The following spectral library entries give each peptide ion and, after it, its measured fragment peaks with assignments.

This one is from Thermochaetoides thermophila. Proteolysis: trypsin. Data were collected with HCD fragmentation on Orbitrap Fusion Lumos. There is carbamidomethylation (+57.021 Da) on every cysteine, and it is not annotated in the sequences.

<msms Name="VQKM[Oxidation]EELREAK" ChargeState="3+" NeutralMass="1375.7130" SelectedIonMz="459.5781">
<ms2>
<peak mz="211.108" intensity="31" ann="b2-NH3"/>
<peak mz="218.150" intensity="44" ann="y2"/>
<peak mz="228.134" intensity="45" ann="b2"/>
<peak mz="240.133" intensity="18"/>
<peak mz="248.312" intensity="14"/>
<peak mz="251.139" intensity="16"/>
<peak mz="299.061" intensity="16"/>
<peak mz="304.782" intensity="14"/>
<peak mz="364.937" intensity="27"/>
<peak mz="376.641" intensity="15"/>
<peak mz="420.552" intensity="31"/>
<peak mz="420.881" intensity="83"/>
<peak mz="438.580" intensity="26"/>
<peak mz="447.901" intensity="20"/>
<peak mz="479.252" intensity="27" ann="y8-CH4SO++"/>
<peak mz="494.798" intensity="17"/>
<peak mz="495.833" intensity="20"/>
<peak mz="511.253" intensity="38" ann="y8++"/>
<peak mz="534.793" intensity="21"/>
<peak mz="543.301" intensity="76" ann="y9-CH4SO++"/>
<peak mz="575.300" intensity="100" ann="y9++"/>
<peak mz="598.818" intensity="42"/>
<peak mz="630.323" intensity="35" ann="y10-H2O++"/>
<peak mz="630.817" intensity="56" ann="y10-NH3++"/>
<peak mz="639.326" intensity="23" ann="y10++"/>
<peak mz="794.507" intensity="16"/>
<peak mz="874.462" intensity="30" ann="y7"/>
<peak mz="879.203" intensity="17"/>
<peak mz="943.477" intensity="16"/>
<peak mz="957.495" intensity="35" ann="y8-CH4SO"/>
<peak mz="1021.494" intensity="23" ann="y8"/>
<peak mz="1106.395" intensity="19"/>
<peak mz="1312.257" intensity="17"/>
</ms2>
</msms>
Match probability: 0.98

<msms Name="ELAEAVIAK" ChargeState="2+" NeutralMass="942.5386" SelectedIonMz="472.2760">
<ms2>
<peak mz="185.128" intensity="5" ann="LA internal"/>
<peak mz="197.128" intensity="72"/>
<peak mz="200.139" intensity="6" ann="y2-H2O"/>
<peak mz="201.087" intensity="50" ann="AE internal"/>
<peak mz="215.139" intensity="100" ann="a2"/>
<peak mz="218.150" intensity="54" ann="y2"/>
<peak mz="225.123" intensity="17" ann="b2-H2O"/>
<peak mz="243.134" intensity="16" ann="b2"/>
<peak mz="268.165" intensity="11"/>
<peak mz="272.124" intensity="31" ann="AEA internal"/>
<peak mz="282.145" intensity="3" ann="EAV-H2O internal"/>
<peak mz="284.197" intensity="12" ann="AVI internal"/>
<peak mz="296.160" intensity="17" ann="b3-H2O"/>
<peak mz="300.155" intensity="14" ann="EAV internal"/>
<peak mz="314.171" intensity="3" ann="b3"/>
<peak mz="331.234" intensity="51" ann="y3"/>
<peak mz="333.694" intensity="4"/>
<peak mz="342.208" intensity="4" ann="y7-H2O++"/>
<peak mz="343.197" intensity="13"/>
<peak mz="351.213" intensity="3" ann="y7++"/>
<peak mz="355.234" intensity="5" ann="AVIA internal"/>
<peak mz="367.234" intensity="4"/>
<peak mz="371.193" intensity="29" ann="AEAV internal"/>
<peak mz="385.208" intensity="8" ann="LAEA internal"/>
<peak mz="395.229" intensity="5"/>
<peak mz="413.240" intensity="4" ann="EAVI internal"/>
<peak mz="425.203" intensity="16" ann="b4-H2O"/>
<peak mz="430.302" intensity="24" ann="y4"/>
<peak mz="439.254" intensity="3"/>
<peak mz="442.229" intensity="5"/>
<peak mz="456.281" intensity="6"/>
<peak mz="484.277" intensity="10"/>
<peak mz="496.240" intensity="13" ann="b5-H2O"/>
<peak mz="501.339" intensity="82" ann="y5"/>
<peak mz="555.313" intensity="5"/>
<peak mz="612.371" intensity="20" ann="y6-H2O"/>
<peak mz="630.381" intensity="55" ann="y6"/>
<peak mz="683.407" intensity="8" ann="y7-H2O"/>
<peak mz="701.418" intensity="93" ann="y7"/>
<peak mz="814.503" intensity="4" ann="y8"/>
</ms2>
</msms>
Match probability: 0.99

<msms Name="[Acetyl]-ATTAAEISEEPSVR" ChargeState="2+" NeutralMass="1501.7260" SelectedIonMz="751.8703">
<ms2>
<peak mz="185.092" intensity="6" ann="PS internal"/>
<peak mz="197.092" intensity="10" ann="b2-H2O"/>
<peak mz="201.010" intensity="5"/>
<peak mz="215.102" intensity="5" ann="b2"/>
<peak mz="267.210" intensity="6"/>
<peak mz="280.129" intensity="29"/>
<peak mz="282.797" intensity="5"/>
<peak mz="286.687" intensity="5"/>
<peak mz="297.156" intensity="6"/>
<peak mz="298.139" intensity="64" ann="b3-H2O"/>
<peak mz="316.150" intensity="17" ann="b3"/>
<peak mz="369.177" intensity="84" ann="b4-H2O"/>
<peak mz="373.172" intensity="5" ann="TAAE internal"/>
<peak mz="376.573" intensity="5"/>
<peak mz="383.328" intensity="5"/>
<peak mz="387.187" intensity="57" ann="b4"/>
<peak mz="441.246" intensity="11" ann="y4-NH3"/>
<peak mz="458.224" intensity="55" ann="b5"/>
<peak mz="458.271" intensity="79" ann="y4"/>
<peak mz="474.220" intensity="7"/>
<peak mz="523.306" intensity="6"/>
<peak mz="587.266" intensity="25" ann="b6"/>
<peak mz="587.315" intensity="35" ann="y5"/>
<peak mz="612.208" intensity="7"/>
<peak mz="672.809" intensity="6"/>
<peak mz="716.357" intensity="32" ann="y6"/>
<peak mz="785.369" intensity="7"/>
<peak mz="803.389" intensity="100" ann="y7"/>
<peak mz="916.472" intensity="74" ann="y8"/>
<peak mz="953.519" intensity="7"/>
<peak mz="1027.502" intensity="9" ann="y9-H2O"/>
<peak mz="1045.515" intensity="71" ann="y9"/>
<peak mz="1116.552" intensity="89" ann="y10"/>
<peak mz="1187.585" intensity="24" ann="y11"/>
</ms2>
</msms>
Match probability: 0.99

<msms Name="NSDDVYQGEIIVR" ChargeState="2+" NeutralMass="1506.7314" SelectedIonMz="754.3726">
<ms2>
<peak mz="187.107" intensity="3"/>
<peak mz="202.082" intensity="18" ann="b2"/>
<peak mz="274.187" intensity="5" ann="y2"/>
<peak mz="288.202" intensity="4"/>
<peak mz="300.082" intensity="5" ann="b3-NH3"/>
<peak mz="318.092" intensity="8" ann="SDD internal"/>
<peak mz="330.130" intensity="4" ann="DDV internal"/>
<peak mz="331.197" intensity="4"/>
<peak mz="381.137" intensity="3"/>
<peak mz="387.270" intensity="7" ann="y3"/>
<peak mz="410.204" intensity="4"/>
<peak mz="414.125" intensity="5" ann="b4-H2O"/>
<peak mz="415.109" intensity="10" ann="b4-NH3"/>
<peak mz="417.161" intensity="4" ann="SDDV internal"/>
<peak mz="432.135" intensity="24" ann="b4"/>
<peak mz="461.205" intensity="4"/>
<peak mz="461.707" intensity="7"/>
<peak mz="468.169" intensity="5"/>
<peak mz="486.182" intensity="5"/>
<peak mz="500.355" intensity="9" ann="y4"/>
<peak mz="503.209" intensity="9" ann="a5"/>
<peak mz="513.195" intensity="4" ann="b5-H2O"/>
<peak mz="514.178" intensity="3" ann="b5-NH3"/>
<peak mz="531.204" intensity="6" ann="b5"/>
<peak mz="617.327" intensity="3"/>
<peak mz="677.783" intensity="3"/>
<peak mz="686.418" intensity="38" ann="y6"/>
<peak mz="694.268" intensity="3" ann="b6"/>
<peak mz="734.378" intensity="5"/>
<peak mz="735.384" intensity="6"/>
<peak mz="796.466" intensity="4" ann="y7-H2O"/>
<peak mz="797.451" intensity="8" ann="y7-NH3"/>
<peak mz="814.476" intensity="41" ann="y7"/>
<peak mz="942.507" intensity="3"/>
<peak mz="977.540" intensity="100" ann="y8"/>
<peak mz="995.500" intensity="3"/>
<peak mz="1076.608" intensity="16" ann="y9"/>
<peak mz="1191.635" intensity="19" ann="y10"/>
<peak mz="1306.660" intensity="23" ann="y11"/>
<peak mz="1409.340" intensity="3"/>
</ms2>
</msms>
Match probability: 0.99